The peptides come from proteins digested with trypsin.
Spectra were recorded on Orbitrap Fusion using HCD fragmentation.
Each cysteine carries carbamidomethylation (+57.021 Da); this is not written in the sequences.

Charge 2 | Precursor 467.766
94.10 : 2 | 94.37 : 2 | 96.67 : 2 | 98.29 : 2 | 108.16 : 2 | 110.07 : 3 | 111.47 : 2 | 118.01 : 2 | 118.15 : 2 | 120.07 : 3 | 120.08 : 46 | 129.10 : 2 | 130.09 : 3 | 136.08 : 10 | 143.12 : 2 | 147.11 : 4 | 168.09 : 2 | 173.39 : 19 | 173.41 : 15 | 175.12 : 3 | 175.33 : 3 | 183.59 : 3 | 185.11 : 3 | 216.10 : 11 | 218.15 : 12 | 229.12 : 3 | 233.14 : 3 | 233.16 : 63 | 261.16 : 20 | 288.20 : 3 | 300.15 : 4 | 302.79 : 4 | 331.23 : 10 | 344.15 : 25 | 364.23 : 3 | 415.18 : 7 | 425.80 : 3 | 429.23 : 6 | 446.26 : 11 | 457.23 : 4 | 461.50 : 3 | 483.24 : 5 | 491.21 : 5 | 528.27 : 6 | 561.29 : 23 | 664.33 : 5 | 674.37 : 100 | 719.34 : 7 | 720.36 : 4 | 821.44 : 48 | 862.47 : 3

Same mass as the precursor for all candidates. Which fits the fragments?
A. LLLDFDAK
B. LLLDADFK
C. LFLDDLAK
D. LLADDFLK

C - LFLDDLAK. b and y ions matched to peaks: 3 for A, 2 for B, 8 for C and 3 for D.

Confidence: near certain
Marked peaks:
- 674.37: y6
- 233.16: a2
- 821.44: y7
- 120.08: immonium F
- 344.15: int LDD
- 561.29: y5
- 261.16: b2
- 218.15: y2
- 446.26: y4
- 331.23: y3
- 415.18: int DDLA
- 429.23: y4-NH3
- 147.11: y1
- 457.23: int LDDL
- 229.12: int LD
- 130.09: y1-NH3
- 129.10: y1-H2O